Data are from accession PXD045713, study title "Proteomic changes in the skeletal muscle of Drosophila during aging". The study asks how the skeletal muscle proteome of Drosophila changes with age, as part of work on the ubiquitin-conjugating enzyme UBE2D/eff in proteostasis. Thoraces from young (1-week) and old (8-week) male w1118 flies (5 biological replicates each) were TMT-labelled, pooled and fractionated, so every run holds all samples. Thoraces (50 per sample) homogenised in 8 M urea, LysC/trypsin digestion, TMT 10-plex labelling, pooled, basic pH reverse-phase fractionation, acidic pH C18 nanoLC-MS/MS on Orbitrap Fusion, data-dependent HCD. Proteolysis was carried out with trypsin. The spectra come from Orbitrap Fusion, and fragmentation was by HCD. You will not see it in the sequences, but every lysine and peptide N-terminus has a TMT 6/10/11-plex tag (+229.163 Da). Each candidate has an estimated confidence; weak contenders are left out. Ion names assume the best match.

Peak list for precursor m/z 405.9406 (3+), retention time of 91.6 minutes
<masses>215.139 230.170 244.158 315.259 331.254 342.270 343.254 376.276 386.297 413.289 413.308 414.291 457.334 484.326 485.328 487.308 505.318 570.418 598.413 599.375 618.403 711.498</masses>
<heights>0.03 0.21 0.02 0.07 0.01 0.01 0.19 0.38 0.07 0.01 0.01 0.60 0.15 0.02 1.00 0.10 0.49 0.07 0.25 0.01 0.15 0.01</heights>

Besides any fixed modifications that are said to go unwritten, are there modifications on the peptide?
None to report.

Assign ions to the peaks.
376.28 (y1) | 505.32 (y2) | 618.40 (y3) | 343.25 (b1) | 414.29 (b2) | 485.33 (b3) | 598.41 (b4) | 711.50 (b5) | 487.31 (y2-H2O) | 244.16 (y2-H2O++) | 315.26 (a1) | 386.30 (a2) | 457.33 (a3) | 570.42 (a4) | 230.17 (intact tag)

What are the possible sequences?
LAAILEK
P(correct): 85%
Could also be: IAALLEK (confidence 10%)
I/L variants: identical fragment masses.

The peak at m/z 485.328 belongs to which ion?
For m/z 485.328, the assignment is b3: the first 3 residues (LAA), charge 1+.

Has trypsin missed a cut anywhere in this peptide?
Count: 0.